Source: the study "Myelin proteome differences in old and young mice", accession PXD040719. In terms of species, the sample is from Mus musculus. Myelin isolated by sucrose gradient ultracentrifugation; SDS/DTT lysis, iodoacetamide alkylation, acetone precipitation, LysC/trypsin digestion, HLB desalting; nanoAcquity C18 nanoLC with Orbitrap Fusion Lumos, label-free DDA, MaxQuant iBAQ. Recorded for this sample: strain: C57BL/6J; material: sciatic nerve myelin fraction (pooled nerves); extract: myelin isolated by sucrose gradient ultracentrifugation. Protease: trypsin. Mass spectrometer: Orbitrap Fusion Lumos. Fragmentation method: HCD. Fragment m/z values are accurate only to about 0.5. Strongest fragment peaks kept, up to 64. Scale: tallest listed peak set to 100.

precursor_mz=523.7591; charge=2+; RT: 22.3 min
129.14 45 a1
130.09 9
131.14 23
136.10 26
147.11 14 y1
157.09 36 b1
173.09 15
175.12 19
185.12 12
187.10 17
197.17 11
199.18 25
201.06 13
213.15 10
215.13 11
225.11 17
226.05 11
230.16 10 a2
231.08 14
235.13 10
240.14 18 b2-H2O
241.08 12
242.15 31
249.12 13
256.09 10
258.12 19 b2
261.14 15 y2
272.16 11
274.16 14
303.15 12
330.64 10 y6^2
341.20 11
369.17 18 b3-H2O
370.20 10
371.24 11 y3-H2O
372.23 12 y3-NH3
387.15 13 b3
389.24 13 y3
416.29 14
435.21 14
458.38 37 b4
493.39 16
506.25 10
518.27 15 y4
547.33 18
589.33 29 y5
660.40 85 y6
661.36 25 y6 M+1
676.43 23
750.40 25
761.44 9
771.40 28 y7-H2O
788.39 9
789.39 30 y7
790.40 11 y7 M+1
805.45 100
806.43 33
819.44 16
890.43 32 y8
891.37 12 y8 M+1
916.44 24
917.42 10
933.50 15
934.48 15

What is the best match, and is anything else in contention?
1. [Carbamyl]-LTEAAEQNK | 90%